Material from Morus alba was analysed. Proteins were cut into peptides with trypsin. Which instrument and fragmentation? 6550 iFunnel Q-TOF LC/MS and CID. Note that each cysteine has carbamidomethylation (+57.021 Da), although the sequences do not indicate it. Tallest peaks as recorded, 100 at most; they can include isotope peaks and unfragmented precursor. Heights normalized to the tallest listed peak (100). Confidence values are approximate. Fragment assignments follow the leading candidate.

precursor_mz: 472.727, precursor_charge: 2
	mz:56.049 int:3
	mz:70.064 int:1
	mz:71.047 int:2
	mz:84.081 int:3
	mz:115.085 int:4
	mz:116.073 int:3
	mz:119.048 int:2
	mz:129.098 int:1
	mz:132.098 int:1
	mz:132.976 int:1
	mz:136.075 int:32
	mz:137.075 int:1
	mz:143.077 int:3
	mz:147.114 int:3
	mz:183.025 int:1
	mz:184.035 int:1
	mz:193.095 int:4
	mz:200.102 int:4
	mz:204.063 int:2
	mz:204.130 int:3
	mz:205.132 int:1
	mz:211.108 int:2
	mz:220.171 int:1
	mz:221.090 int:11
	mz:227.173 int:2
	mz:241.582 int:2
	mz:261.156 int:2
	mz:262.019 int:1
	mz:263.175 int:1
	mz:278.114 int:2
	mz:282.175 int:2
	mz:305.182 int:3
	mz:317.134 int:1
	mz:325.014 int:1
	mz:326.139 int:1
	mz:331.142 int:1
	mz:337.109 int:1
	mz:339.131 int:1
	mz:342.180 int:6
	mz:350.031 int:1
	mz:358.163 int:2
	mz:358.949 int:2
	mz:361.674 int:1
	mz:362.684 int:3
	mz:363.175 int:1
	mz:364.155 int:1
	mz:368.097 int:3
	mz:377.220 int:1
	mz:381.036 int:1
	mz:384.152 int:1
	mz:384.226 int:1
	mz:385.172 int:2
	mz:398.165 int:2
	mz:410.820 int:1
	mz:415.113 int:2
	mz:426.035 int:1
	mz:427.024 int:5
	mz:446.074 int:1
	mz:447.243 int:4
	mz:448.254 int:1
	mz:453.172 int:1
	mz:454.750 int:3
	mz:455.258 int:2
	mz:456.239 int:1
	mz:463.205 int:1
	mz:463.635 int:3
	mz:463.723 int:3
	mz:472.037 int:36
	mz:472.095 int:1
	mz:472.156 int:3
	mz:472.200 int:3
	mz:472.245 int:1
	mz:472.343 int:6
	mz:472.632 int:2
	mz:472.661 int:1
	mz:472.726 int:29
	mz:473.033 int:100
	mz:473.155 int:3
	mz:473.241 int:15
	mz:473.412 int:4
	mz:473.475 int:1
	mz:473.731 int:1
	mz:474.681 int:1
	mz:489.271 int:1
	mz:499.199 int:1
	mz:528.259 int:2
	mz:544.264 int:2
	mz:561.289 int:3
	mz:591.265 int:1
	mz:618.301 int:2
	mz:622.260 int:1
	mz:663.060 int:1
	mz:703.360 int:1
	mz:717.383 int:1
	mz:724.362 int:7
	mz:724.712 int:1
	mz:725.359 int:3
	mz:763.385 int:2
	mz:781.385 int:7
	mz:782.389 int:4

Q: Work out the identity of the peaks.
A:
- Imm-K-NH3, 84.081
- Imm-Y, 136.075
- y1, 147.114
- a2, 193.095
- b2, 221.090
- y3, 305.182
- y7²⁺, 362.684
- b3, 384.152
- precursor-H2O²⁺, 463.723
- precursor²⁺, 472.726
- y6-NH3, 544.264
- y6, 561.289
- b6-H2O, 622.260
- y7, 724.362
- y7+i, 725.359
- y8-H2O, 763.385
- y8, 781.385
- y8+i, 782.389

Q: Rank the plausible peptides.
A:
  YGYNAATGK - 99%

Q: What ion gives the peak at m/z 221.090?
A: m/z 221.090 is due to b2, that is, the first 2 residues (YG), charge 1+.

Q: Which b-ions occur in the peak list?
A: b2 and b3.

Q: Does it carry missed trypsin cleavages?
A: No, none.

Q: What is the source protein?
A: RuBisCO large subunit-binding protein subunit beta (L484_002945, W9QWD3, Morus notabilis), residues 536 to 544; it is shared, with other genes numbering 1.